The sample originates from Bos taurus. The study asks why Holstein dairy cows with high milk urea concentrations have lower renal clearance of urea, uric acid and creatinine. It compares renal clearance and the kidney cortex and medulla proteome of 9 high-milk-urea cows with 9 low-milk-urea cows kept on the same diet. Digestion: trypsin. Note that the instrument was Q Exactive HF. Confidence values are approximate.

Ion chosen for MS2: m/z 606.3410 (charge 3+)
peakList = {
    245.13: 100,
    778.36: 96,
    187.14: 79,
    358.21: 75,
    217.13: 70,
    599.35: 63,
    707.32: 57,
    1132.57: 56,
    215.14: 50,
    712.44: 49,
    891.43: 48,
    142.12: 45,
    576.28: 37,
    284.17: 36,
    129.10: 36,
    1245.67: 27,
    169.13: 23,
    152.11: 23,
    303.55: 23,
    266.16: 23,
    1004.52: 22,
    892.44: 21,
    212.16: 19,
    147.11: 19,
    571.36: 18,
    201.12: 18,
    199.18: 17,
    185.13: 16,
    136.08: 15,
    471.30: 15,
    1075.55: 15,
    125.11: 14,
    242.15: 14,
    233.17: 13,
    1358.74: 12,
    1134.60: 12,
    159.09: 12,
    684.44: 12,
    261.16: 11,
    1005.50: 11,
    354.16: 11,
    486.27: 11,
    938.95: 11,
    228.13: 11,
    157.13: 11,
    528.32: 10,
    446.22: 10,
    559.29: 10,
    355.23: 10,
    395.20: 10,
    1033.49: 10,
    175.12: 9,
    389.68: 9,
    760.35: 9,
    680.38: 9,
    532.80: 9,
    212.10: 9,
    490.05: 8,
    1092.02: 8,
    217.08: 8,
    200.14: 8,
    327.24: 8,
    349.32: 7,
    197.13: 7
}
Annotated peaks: y1 +K at 147.11; y2 +H at 284.17; y4 +YE at 576.28; y5 +M at 707.32; y5^2 at 354.16; y6 +A at 778.36; y6^2 at 389.68; y7 +I at 891.43; y7^2 at 446.22; y8 +L at 1004.52; y9 +A at 1075.55; y10 +G at 1132.57; y11 +L at 1245.67; y12 +I at 1358.74; b2 +LT at 215.14; y1-18 at 129.10; y2-18 at 266.16; y3-18 at 395.20; y6-18 at 760.35; b2-18 at 197.13; a2 at 187.14; int AL-28 at 157.13; int AL at 185.13; int PF-28 at 217.13; int FI-28 at 233.17; int LGA at 242.15; int PF at 245.13; int FI at 261.16; int ILGA at 355.23; int PFI at 358.21; int PFIL at 471.30; int PFILG at 528.32; int PFILGA at 599.35; imm. Y at 136.08
Peptide call: LTPFILGALIAMYEHK - high, 99%
Elemental formula: C87H137N19O21S; Calculated monoisotopic mass: 1815.9957 Da; Precursor error: +3.0 ppm; Explained intensity: 71%; Backbone bonds with an ion: 12 of 15; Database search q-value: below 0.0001; Order not shown by the fragments: L1-T2, P3-F4, Y13-E14